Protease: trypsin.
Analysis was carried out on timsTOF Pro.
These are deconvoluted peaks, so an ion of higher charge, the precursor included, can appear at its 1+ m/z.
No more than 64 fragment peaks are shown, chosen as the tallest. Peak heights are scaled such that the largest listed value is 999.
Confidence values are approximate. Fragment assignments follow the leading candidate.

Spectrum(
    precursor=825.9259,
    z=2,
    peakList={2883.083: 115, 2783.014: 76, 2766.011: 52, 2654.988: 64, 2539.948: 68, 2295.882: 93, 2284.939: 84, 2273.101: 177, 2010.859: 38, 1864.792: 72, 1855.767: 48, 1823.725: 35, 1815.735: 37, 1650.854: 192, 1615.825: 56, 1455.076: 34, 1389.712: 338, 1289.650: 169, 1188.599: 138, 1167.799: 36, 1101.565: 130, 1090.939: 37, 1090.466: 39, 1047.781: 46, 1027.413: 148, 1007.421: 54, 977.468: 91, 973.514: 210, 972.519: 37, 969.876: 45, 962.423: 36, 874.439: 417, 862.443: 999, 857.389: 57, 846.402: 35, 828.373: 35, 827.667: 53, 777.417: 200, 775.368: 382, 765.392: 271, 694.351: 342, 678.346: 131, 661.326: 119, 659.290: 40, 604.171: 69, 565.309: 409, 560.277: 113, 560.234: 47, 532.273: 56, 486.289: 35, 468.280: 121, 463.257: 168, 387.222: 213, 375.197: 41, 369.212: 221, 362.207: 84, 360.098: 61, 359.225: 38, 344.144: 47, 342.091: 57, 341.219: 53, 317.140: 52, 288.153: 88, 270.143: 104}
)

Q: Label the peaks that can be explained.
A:
375.197	y3 +EAR
560.277	y5 +AN
661.326	y6 +T
775.368	y7 +N
874.439	y8 +V
973.514	y9 +V
1101.565	y10 +Q
1188.599	y11 +S
1289.650	y12 +T
362.207	b3 +YVV
463.257	b4 +T
678.346	b6 +SQ
777.417	b7 +V
532.273	b5-H2O
972.519	b9-H2O
1650.854	precursor
387.222	internal VVTS

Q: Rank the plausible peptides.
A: YVVTSQVVNTANEAR, probability 99%

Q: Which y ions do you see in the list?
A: y3, y5, y6, y7, y8, y9, y10, y11 and y12.

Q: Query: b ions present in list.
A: b3, b4, b6 and b7.

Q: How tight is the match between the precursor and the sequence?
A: Referenced to the computed m/z of 825.9259, the error is 0.0 ppm.